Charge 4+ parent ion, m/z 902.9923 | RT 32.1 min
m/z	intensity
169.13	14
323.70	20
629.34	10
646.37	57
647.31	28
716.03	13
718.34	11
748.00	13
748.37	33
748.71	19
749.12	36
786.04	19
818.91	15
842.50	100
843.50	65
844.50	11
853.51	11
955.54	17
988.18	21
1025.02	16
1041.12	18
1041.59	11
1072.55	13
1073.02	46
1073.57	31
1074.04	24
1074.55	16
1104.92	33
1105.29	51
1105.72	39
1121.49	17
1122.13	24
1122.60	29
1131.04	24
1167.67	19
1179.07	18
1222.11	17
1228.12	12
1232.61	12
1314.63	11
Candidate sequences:
* VTPPGPVPLREGTLDVGRVEPC(cam)DIVLPVPTVSSR (0.60)
Fragment ions:
- 646.37: y6+
- 323.70: y6++
- 842.50: y8+
- 955.54: y9+
- 1167.67: y11+
- 988.18: y27+++
- 1072.55: y30+++
- 1104.92: y31+++
- 1222.11: b23++
- 629.34: y6-NH3+
- 647.31: y6+ iso1

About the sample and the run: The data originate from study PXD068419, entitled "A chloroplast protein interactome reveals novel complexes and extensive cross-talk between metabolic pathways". This sample is of Chlamydomonas reinhardtii origin. Sample conditions: material: cells; genotype: expressing Venus-3xFLAG-tagged chloroplast protein; treatment: anti-FLAG affinity purification; medium: TP medium, air bubbling, 150 umol photons m-2 s-1 light; extract: FLAG pull-down eluate, in-gel tryptic digest. Protease for the digest: trypsin. The mass spectrometer used for acquisition was Orbitrap Fusion Lumos. Fragment m/z values are accurate only to about 0.5.